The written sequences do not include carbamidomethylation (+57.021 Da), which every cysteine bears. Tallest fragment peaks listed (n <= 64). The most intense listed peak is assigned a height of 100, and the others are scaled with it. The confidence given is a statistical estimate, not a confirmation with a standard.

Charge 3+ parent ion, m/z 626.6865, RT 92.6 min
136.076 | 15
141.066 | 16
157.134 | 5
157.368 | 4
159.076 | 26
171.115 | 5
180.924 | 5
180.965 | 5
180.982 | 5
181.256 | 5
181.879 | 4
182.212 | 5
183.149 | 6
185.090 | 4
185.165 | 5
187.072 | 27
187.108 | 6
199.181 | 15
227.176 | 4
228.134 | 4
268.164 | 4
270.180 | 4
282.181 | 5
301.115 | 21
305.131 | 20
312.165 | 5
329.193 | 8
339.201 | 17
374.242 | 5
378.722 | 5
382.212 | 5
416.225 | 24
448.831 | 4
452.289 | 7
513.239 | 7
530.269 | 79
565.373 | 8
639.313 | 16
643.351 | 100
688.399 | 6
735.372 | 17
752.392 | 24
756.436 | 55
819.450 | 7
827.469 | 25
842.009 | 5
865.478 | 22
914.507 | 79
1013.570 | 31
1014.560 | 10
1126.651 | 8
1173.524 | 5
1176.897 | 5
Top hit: GENPLQILVSAIINSGPR
Match confidence: 99%
PTMs: none; Molecular formula: C82H140N24O26; Explained intensity: 78%; Cleavages seen: 12 of 17; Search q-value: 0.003; Source protein: Small ribosomal subunit protein uS7 domain-containing protein (PSYICH_LOCUS1263, A0A9P0CBT7); Organism: Psylliodes chrysocephalus; Measured neutral mass: 1877.038 Da; Peptide ends: one end was not made by the enzyme
What each peak is: 159.076 -> a2 | 187.072 -> b2 | 187.108 -> int VS | 199.181 -> int IL-28 | 227.176 -> int IL | 228.134 -> int IN | 301.115 -> b3 | 312.165 -> y3-17 | 329.193 -> y3 | 339.201 -> int PLQ | 378.722 -> y7^2+ | 416.225 -> y4 | 452.289 -> int PLQI | 513.239 -> y5-17 | 530.269 -> y5 | 565.373 -> int PLQIL | 639.313 -> b6 | 643.351 -> y6 | 735.372 -> b7-17 | 752.392 -> b7 | 756.436 -> y7 | 827.469 -> y8 | 865.478 -> b8 | 914.507 -> y9 | 1013.570 -> y10 | 1126.651 -> y11

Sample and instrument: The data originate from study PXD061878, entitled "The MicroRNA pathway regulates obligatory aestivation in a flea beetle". Organism: Psylliodes chrysocephalus. The sample: material: whole body, adult females (pool of 4). Digestion of the proteins employed trypsin. For these measurements the instrument was Q Exactive and fragmentation was done by HCD.